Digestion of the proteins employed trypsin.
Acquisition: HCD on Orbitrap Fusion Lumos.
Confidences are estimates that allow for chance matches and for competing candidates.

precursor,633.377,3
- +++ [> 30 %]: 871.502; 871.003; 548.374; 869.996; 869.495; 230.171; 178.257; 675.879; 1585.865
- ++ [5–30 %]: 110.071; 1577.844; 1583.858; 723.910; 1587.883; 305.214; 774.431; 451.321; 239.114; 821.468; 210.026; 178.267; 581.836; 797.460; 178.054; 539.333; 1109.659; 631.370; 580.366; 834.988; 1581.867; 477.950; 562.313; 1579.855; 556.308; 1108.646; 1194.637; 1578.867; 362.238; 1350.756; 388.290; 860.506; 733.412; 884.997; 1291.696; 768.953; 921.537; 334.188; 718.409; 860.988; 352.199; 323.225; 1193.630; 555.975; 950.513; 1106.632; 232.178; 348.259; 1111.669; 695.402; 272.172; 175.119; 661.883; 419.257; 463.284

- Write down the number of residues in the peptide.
  Residue count: 10.

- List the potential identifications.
  [+304.2071]-GGPK[+304.2071]EGSEPK[+304.2071]
Reliability: high, 99%

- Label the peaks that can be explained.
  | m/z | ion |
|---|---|
| 548.374 | y2+ |
| 675.879 | b8++ |
| 305.214 | whole tag |
| 451.321 | y1+ |
| 821.468 | y5+ |
| 539.333 | b5++ |
| 362.238 | b1+ |
| 1350.756 | b8+ |
| 768.953 | y9++ |
| 950.513 | y6+ |
| 419.257 | b2+ |

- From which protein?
  Calpastatin (Cast, P51125), residues 133 to 142.

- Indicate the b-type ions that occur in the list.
  b1, b2, b5 and b8.

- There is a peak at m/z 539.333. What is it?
  The peak at m/z 539.333 belongs to b5++, i.e. the first 5 residues (GGPKE), charge 2+.